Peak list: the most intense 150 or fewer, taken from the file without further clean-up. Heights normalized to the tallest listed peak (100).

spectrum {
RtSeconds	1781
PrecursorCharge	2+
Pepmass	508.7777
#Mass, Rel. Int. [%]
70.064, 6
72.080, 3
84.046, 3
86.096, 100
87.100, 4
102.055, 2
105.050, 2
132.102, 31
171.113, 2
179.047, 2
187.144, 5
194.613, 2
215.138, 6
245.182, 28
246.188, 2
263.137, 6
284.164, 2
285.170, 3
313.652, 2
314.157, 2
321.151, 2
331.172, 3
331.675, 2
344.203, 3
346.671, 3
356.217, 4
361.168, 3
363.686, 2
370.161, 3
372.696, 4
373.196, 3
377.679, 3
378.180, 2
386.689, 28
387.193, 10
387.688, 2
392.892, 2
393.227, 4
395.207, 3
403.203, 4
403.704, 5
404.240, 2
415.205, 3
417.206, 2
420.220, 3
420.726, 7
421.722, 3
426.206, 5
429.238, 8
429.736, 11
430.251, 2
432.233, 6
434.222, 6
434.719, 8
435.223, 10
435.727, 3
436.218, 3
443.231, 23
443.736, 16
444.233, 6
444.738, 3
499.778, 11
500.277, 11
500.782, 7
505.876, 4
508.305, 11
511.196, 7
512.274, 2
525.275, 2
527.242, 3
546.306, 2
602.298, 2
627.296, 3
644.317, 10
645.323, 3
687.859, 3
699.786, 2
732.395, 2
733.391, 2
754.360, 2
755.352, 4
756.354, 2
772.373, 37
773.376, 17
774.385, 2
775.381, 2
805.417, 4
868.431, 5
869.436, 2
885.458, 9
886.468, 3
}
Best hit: QRFPDQLL (probable)
Explained intensity: 69% | Bond coverage: 5 of 7 | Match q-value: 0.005 | From protein: 3-hexulose-6-phosphate synthase (hps1, G4T0K5) | Residues: 52-59 | Neutral mass: 1015.541 Da | Cleavage: one end was not made by the enzyme | Residues the ladder does not order: Q1-R2, P4-D5
Matched peaks:
132.102: y1
245.182: y2
732.395: y6
285.170: b2
432.233: b3
644.317: b5
772.373: b6
386.689: b6++
885.458: b7
443.231: b7++
356.217: y3-NH3
415.205: b3-NH3
627.296: b5-NH3
313.652: b5-H2O++
754.360: b6-H2O
755.352: b6-NH3
377.679: b6-H2O++
868.431: b7-NH3
434.222: b7-H2O++
434.719: b7-NH3++
404.240: a3
499.778: p-H2O++
70.064: Imm-P
84.046: Imm-Q-NH3
86.096: Imm-L/I
87.100: Imm-L/I isotope
246.188: y2 isotope
378.180: b6-H2O++ isotope
387.193: b6++ isotope
443.736: b7++ isotope
500.277: p-H2O++ isotope
500.782: p-H2O++ 2nd isotope
645.323: b5 isotope
756.354: b6-NH3 isotope
773.376: b6 isotope
774.385: b6 2nd isotope
869.436: b7-NH3 isotope
886.468: b7 isotope

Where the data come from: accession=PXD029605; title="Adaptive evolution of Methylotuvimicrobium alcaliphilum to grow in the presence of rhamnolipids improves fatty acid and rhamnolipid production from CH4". The analysed material came from Methylotuvimicrobium alcaliphilum 20Z. Experimental condition: material: cells; medium: Pi medium with methane. Digestion: trypsin. The spectra were recorded on 6550 iFunnel Q-TOF LC/MS.